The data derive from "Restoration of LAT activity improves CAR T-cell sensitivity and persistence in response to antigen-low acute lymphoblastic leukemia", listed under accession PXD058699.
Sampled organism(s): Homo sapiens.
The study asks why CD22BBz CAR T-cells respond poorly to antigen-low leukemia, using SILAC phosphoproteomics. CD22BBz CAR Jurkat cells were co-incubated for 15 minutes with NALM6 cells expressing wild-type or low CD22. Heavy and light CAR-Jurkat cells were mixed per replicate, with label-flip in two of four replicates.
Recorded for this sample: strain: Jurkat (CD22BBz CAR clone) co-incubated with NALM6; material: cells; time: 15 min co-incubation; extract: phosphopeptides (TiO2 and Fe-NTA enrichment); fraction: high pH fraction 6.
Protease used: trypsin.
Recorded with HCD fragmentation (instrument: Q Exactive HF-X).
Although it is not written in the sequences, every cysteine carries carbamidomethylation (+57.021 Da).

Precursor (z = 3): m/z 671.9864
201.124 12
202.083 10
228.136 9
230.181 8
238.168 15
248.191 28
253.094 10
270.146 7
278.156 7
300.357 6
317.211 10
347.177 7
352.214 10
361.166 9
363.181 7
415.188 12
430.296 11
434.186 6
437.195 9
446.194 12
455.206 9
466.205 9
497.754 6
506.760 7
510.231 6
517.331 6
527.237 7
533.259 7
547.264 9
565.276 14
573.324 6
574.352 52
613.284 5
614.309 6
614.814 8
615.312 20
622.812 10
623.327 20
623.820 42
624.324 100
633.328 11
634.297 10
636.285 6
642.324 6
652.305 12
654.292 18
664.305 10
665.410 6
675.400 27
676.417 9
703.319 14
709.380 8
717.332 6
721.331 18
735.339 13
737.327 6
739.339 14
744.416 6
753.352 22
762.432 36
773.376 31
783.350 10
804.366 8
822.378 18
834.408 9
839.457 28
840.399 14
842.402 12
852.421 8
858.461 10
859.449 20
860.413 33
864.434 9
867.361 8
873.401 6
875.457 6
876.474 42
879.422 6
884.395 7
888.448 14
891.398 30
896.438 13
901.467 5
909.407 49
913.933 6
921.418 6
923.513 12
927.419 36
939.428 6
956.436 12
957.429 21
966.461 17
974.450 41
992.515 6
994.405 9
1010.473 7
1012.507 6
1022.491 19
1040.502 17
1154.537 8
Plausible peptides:
1. STPSHGSVSSLNSTGSLS(ph)PK(+4) (firm, 98%)
Modified residues: phosphorylation on S18 and a SILAC label on K20 | Elemental formula: C79H129[2H]4N24O35P | Calculated mass: 2012.9354 Da | Precursor error: +1.0 ppm | Share of listed intensity explained: 49% | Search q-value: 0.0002 | Species: Homo sapiens
Interpreted peaks:
y6-H3PO4	574.352
b10-H2O	909.407
y9-H3PO4	876.474
y9	974.450
y8-H3PO4	762.432
b10	927.419
y8	860.413
y7	773.376
y2	248.191
y7-H3PO4	675.400
b8	753.352
y9-NH3	957.429
y5	615.312
b11-H2O	1022.491
b9-H2O	822.378
b7	654.292
b11	1040.502
b9	840.399
int PSHGSV	565.276
b8-H2O	735.339
int SL	201.124
y9-H2O	956.436
y3	415.188
y8-H2O	842.402
y4-H3PO4	430.296
y3-H3PO4	317.211
int NS	202.083
y18-H3PO4 2+	864.434
int LN	228.136
int PSHGS	466.205
b10-H2O 2+	455.206
b12	1154.537
y2-H2O	230.181
y5-H3PO4	517.331
b5	510.231
a11	1012.507
b7-H2O	636.285